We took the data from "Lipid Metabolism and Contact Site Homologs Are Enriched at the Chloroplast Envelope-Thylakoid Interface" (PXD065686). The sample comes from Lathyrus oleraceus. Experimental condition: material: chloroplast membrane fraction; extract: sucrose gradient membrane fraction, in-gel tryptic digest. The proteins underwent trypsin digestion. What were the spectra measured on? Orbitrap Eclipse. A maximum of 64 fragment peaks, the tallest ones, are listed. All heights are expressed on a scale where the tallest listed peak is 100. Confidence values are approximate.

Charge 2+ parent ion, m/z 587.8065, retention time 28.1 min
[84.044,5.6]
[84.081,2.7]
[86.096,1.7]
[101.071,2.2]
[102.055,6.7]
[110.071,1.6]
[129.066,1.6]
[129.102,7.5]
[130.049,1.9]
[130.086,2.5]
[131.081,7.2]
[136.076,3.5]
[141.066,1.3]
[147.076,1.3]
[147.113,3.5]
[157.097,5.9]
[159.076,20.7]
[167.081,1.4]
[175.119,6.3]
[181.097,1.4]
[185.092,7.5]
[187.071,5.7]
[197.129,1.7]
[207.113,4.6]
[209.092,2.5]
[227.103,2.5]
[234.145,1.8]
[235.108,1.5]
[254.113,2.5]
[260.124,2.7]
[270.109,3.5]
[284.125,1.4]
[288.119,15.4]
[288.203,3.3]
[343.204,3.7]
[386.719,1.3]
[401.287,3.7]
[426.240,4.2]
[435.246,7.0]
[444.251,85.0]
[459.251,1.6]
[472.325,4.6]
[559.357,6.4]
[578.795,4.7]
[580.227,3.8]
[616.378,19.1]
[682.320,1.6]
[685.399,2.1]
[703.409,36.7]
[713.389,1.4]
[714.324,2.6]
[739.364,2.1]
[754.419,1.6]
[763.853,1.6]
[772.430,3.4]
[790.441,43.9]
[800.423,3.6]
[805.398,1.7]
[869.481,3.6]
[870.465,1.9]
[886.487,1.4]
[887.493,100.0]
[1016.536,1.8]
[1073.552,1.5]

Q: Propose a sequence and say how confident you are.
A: TGQ[+0.9840]PSSGSALIR - 99%

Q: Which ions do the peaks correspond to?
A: 86.096 is immonium L/I | 131.081 is a2 | 141.066 is b2-H2O | 157.097 is PS-CO internal | 159.076 is b2 | 167.081 is PS-H2O internal | 175.119 is y1 | 185.092 is PS internal | 187.071 is GQ[+0.9840] internal | 227.103 is Q[+0.9840]P internal | 260.124 is a3 | 270.109 is b3-H2O | 284.125 is GQ[+0.9840]P internal | 288.119 is b3 | 288.203 is y2 | 343.204 is y7-H2O^2 | 386.719 is y8-H2O^2 | 401.287 is y3 | 435.246 is y9-H2O^2 | 444.251 is y9^2 | 472.325 is y4 | 559.357 is y5 | 616.378 is y6 | 685.399 is y7-H2O | 703.409 is y7 | 772.430 is y8-H2O | 790.441 is y8 | 869.481 is y9-H2O | 870.465 is y9-NH3 | 887.493 is y9 | 1016.536 is y10 | 1073.552 is y11